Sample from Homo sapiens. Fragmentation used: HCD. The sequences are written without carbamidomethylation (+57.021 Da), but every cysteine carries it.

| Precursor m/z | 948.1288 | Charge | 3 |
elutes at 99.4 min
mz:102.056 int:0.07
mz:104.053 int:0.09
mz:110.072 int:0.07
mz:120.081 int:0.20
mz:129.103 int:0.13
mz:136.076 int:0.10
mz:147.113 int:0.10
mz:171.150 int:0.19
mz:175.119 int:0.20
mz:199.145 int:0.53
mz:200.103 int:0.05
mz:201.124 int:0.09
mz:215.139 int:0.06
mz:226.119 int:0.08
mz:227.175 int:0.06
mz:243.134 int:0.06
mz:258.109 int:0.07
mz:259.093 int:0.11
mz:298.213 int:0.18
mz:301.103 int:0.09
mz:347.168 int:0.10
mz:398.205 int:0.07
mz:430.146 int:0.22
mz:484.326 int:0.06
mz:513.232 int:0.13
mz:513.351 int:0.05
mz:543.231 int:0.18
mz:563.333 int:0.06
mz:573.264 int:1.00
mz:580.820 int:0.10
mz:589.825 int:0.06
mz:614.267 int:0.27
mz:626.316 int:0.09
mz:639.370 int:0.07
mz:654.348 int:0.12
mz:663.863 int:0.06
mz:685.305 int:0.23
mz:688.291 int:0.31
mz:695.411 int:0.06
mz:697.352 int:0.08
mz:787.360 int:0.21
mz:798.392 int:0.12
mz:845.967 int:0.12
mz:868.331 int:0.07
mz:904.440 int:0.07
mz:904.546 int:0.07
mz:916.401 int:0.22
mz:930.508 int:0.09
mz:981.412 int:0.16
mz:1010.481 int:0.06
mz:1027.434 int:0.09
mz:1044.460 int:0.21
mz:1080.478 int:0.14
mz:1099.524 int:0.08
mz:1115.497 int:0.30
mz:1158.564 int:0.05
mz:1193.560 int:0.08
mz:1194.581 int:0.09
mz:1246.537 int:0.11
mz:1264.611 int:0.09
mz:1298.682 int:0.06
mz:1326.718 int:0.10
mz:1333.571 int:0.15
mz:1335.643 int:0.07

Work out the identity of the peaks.
102.056 [Imm-E]; 104.053 [Imm-M]; 171.150 [a(2)]; 175.119 [y(1)]; 199.145 [b(2)]; 200.103 [internal-AQ]; 201.124 [internal-LS]; 258.109 [internal-QE]; 298.213 [b(3)]; 347.168 [y(3)]; 398.205 [internal-VPSN]; 513.232 [internal-PSNVD]; 573.264 [y(5)]; 626.316 [internal-PSNVDI]; 688.291 [y(6)]; 695.411 [b(7)]; 787.360 [y(7)]; 916.401 [y(8)]; 1027.434 [y(9)-NH3]; 1044.460 [y(9)]; 1115.497 [y(10)]; 1246.537 [y(11)]; 1333.571 [y(12)]

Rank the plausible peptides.
VVVPSNVDIATTEALSMAQEVDPEGDR
Conf.: 99%

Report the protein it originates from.
Interferon-induced GTP-binding protein Mx1 (MX1, P20591), residues 215 to 241.

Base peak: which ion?
The identity of the m/z 573.264 peak is y(5): the last 5 residues (PEGDR), charge 1+.

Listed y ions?
y1, y3, y5, y6, y7, y8, y9, y10, y11 and y12.

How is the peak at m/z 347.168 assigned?
m/z 347.168: y(3), the last 3 residues (GDR), charge 1+.